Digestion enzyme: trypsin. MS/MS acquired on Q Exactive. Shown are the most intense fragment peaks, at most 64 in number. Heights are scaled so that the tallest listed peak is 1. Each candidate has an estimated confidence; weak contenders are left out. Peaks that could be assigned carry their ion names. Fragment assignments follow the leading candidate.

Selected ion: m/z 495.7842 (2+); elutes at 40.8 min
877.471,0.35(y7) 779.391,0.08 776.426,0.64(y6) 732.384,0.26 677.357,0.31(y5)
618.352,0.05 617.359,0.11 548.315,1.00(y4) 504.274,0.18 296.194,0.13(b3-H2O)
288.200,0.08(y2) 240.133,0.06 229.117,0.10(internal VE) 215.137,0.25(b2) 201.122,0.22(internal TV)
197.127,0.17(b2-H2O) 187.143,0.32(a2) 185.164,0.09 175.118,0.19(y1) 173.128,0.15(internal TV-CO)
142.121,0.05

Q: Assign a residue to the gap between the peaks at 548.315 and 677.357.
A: The spacing comes out at 129.042. That corresponds to glutamate (E), residue mass 129.043.

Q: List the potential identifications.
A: ITVEPYLR
Estimated confidence: very strong